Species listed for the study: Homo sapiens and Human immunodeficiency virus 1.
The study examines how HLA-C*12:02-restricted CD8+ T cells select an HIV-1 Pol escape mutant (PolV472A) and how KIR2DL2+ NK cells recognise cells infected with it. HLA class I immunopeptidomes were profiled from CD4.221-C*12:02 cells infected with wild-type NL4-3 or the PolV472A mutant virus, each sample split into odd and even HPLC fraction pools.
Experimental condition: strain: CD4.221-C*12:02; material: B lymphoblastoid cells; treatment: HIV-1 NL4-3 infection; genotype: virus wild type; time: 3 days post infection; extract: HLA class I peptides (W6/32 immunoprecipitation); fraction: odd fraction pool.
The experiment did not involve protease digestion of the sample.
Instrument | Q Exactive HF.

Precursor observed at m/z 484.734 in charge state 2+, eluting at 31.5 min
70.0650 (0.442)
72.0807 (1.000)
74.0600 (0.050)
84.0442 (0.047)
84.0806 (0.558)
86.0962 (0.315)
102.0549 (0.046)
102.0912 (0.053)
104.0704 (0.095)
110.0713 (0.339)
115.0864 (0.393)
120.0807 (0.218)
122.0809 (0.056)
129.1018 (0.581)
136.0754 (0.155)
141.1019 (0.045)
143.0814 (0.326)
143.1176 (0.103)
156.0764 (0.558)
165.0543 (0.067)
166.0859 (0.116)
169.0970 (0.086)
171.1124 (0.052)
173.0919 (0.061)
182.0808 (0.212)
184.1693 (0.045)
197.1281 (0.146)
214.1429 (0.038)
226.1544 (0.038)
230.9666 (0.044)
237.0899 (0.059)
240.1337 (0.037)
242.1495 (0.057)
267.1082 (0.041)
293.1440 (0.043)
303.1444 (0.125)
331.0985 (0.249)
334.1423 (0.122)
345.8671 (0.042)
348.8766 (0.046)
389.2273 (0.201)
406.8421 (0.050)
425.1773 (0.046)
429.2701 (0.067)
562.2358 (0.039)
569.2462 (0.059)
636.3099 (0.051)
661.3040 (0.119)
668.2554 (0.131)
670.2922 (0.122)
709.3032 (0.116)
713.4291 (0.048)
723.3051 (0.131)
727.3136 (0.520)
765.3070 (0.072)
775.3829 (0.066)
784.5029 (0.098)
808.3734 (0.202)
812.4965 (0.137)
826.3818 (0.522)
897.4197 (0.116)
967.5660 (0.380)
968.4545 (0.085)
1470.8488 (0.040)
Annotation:
| m/z | ion |
|---|---|
| 166.0859 | y(1) |
| 303.1444 | y(2) |
| 569.2462 | y(4) |
| 670.2922 | y(5) |
| 727.3136 | y(6) |
| 826.3818 | y(7) |
| 897.4197 | y(8) |
| 143.0814 | b(2) |
| 242.1495 | b(3) |
| 709.3032 | y(6)-H2O |
| 808.3734 | y(7)-H2O |
| 115.0864 | a(2) |
| 968.4545 | parent |
| 143.1176 | internal AV-CO |
| 171.1124 | internal AV |
| 267.1082 | internal HE |
| 425.1773 | internal GTHE |
| 72.0807 | imm V |
| 74.0600 | imm T |
| 84.0442 | imm E-H2O |
| 102.0549 | imm E |
| 110.0713 | imm H |
| 120.0807 | imm F |
Possible identities:
* AAVGTHEHF - firm, 99%
Molecular formula: C43H61N13O13
Calculated mass: 967.4512 Da
Share of listed intensity explained: 45%
Protein match: Unconventional myosin-If (MYO1F, O00160)
Location: 485-493
Precursor neutral mass: 967.453 Da
Order not fixed by the main ion series: H6-E7